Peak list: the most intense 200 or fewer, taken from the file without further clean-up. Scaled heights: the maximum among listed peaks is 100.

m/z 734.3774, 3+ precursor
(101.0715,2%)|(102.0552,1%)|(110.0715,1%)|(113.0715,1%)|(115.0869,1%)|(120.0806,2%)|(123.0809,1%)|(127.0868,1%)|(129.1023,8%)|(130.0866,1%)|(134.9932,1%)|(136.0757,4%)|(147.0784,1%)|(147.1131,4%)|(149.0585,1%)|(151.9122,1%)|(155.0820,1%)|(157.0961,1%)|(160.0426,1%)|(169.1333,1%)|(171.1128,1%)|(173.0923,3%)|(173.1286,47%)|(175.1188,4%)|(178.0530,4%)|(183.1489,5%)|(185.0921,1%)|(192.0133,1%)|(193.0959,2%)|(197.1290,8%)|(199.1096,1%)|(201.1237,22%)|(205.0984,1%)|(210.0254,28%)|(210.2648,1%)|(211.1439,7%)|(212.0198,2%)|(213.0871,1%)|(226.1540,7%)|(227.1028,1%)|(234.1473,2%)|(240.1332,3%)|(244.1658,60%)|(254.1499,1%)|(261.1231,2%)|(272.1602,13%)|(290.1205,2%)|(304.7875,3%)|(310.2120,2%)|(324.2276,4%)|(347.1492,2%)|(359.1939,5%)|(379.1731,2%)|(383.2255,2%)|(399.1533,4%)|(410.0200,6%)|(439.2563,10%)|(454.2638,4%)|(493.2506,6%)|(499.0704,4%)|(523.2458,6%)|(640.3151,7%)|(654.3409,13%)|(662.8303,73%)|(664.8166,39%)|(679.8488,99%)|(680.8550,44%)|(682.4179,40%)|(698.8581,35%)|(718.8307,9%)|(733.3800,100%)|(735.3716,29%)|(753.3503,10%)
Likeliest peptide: TVATPLLC[+57.0215]M[+15.9949]SAKDDPIIDPK
Probability: 90%
Not ruled out: none close
Mods: carbamidomethylation on C8 and oxidation on M9 | Molecular formula: C95H161N23O32S2 | Share of listed intensity explained: 34% | Cleavages seen: 7 of 19 | From protein: AB hydrolase-1 domain-containing protein (CHLRE_12g532200v5, A0A2K3D4X5) | Location: 397-416 | Protein's organism: Chlamydomonas reinhardtii | Order not fixed by the main ion series: T1-V2, T4-L7, C8-D14, P15-I17
Annotation: 129.1023: y1-H2O, 130.0866: y1-NH3, 147.1131: y1, 173.1286: a2, 201.1237: b2, 226.1540: y2-H2O, 244.1658: y2, 254.1499: b3-H2O, 272.1602: b3, 324.2276: internal PLL, 359.1939: y3, 439.2563: internal DPII, 454.2638: y4-H2O, 664.8166: y12-NH3^2, 682.4179: y6, 753.3503: y13^2

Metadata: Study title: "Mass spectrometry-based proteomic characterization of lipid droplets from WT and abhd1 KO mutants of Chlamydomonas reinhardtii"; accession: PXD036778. Origin (species): Chlamydomonas reinhardtii. Lipid droplets isolated by sucrose gradient flotation from French-press lysed N-starved cells, detergent and salt washed, trypsin digested, nanoLC-MS/MS on Q Exactive HF, label-free. Recorded for this sample: material: isolated lipid droplets; treatment: nitrogen starvation; genotype: abhd1-2 knockout. The protease used was trypsin. Instrument used: Q Exactive HF.